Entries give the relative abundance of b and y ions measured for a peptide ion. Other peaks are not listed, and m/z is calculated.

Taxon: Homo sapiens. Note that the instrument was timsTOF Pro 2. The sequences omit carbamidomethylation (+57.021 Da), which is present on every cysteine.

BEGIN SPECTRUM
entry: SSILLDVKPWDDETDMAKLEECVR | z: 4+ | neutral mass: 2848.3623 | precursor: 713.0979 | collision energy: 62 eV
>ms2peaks
    175.1190/39 y1
    274.1874/40 y2
    288.1554/42 b3
    401.2395/31 b4
    434.2180/71 y3
    467.2448/32 y7^2+
    502.7633/19 y8^2+
    514.3235/48 b5
    563.2606/53 y4
    568.2836/47 y9^2+
    625.7970/42 y10^2+
    676.3209/42 y11^2+
    692.3032/58 y5
    728.4189/28 b7
    740.8422/52 y12^2+
    798.3557/53 y13^2+
    800.3987/23 b14^2+
    805.3873/100 y6
    855.8691/34 y14^2+
    856.5139/11 b8
    857.9122/7 b15^2+
    933.4822/22 y7
    948.9088/26 y15^2+
    997.4351/45 y16^2+
    1004.5193/38 y8
    1135.5598/49 y9
    1250.5868/25 y10
    1351.6344/10 y11
    1480.6770/5 y12
    1595.7040/17 y13
    1710.7310/27 y14
    1714.8170/23 b15
    1896.8102/17 y15
    1993.8630/13 y16
END SPECTRUM

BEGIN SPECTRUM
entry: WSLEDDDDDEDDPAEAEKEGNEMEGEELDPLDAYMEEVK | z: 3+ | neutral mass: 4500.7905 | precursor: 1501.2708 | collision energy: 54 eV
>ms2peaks
    375.2238/100 y3
    504.2664/49 y4
    516.2453/47 b4
    631.2722/78 b5
    635.3069/73 y5
    746.2991/60 b6
    798.3702/51 y6
    869.3980/85 y15^2+
    869.4073/68 y7
    976.3530/16 b8
    984.4343/23 y8
    1038.3954/27 b18^2+
    1091.3800/69 b9
    1097.5183/63 y9
    1194.5710/37 y10
    1309.5980/40 y11
    1335.4496/73 b11
    1378.1017/35 y24^2+
    1422.6821/56 y12
    1450.4764/54 b12
    1526.6680/81 y27^2+
    1551.7247/57 y13
    1584.1814/64 y28^2+
    1680.7673/14 y14
    1737.7888/78 y15
    1818.6460/16 b16
    1852.7211/16 b33^2+
    1866.8313/26 y16
    1936.2700/31 y34^2+
    1993.7836/48 y35^2+
    1997.8718/23 y17
END SPECTRUM

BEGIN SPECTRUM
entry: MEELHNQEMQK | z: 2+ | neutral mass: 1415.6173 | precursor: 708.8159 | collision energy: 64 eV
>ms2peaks
    261.0904/100 b2
    275.1714/23 y2
    390.1329/58 b3
    406.2119/11 y3
    503.2170/16 b4
    535.2545/9 y4
    640.2759/31 b5
    663.3130/13 y5
    754.3188/23 b6
    777.3560/31 y6
    882.3774/30 b7
    914.4149/30 y7
    1011.4200/44 b8
    1027.4989/8 y8
    1142.4604/12 b9
    1156.5415/12 y9
    1270.5190/9 b10
    1285.5841/4 y10
END SPECTRUM

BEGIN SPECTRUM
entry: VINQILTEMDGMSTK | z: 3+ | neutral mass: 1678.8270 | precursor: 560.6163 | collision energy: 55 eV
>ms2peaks
    213.1598/22 b2
    248.1605/32 y2
    327.2027/21 b3
    335.1925/50 y3
    455.2613/92 b4
    466.2330/23 y4
    523.2545/100 y5
    568.3453/19 b5
    638.2814/79 y6
    681.4294/19 b6
    769.3219/30 y7
    782.4771/17 b7
    898.3645/17 y8
    999.4122/15 y9
    1042.5602/3 b9
    1112.4962/12 y10
    1225.5803/10 y11
END SPECTRUM